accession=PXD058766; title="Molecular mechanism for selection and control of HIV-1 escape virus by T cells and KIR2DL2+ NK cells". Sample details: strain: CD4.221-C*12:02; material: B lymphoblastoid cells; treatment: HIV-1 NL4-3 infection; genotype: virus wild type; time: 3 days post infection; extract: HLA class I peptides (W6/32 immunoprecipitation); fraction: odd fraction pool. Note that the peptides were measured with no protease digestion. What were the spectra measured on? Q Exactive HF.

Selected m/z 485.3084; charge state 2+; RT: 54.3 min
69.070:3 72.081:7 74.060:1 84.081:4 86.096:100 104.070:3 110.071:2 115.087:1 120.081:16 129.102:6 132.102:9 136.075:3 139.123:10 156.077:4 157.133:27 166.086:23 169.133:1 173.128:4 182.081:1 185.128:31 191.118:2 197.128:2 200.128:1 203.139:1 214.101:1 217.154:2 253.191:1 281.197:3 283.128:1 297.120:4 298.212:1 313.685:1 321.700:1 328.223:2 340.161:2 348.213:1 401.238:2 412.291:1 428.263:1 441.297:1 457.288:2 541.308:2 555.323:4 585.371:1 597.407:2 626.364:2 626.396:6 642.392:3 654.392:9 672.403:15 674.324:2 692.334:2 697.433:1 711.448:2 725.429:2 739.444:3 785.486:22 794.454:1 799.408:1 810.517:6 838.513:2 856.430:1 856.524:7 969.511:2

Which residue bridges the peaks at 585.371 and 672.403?
For a gap of 87.032, the match is serine (S), with residue mass 87.032.

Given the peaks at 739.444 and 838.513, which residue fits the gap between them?
Spacing 99.069 -> valine (V), residue mass 99.068.

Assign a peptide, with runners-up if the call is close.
{"IAISRTPVL": 0.99}

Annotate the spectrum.
  86.096 L/I immonium
  185.128 b2
  157.133 a2
  785.486 y7
  672.403 y6
  654.392 y6-H2O
  132.102 y1
  856.524 y8
  72.081 V immonium
  810.517 a8
  642.392 b6
  739.444 b7
  838.513 b8
  197.128 PV internal
  711.448 a7
  328.223 y3
  169.133 PV-CO internal
  74.060 T immonium
  585.371 y5
  321.700 b6²⁺
  298.212 b3
  428.263 AISR internal

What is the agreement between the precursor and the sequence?
The theoretical m/z is 485.3082, which gives an error of +0.4 ppm.

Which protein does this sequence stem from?
Growth hormone-inducible transmembrane protein (GHITM, Q9H3K2, Homo sapiens), residues 143 to 151.

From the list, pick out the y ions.
y1, y3, y5, y6, y7 and y8.

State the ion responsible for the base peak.
The peak at m/z 86.096 belongs to L/I immonium, i.e. the immonium ion of leucine or isoleucine.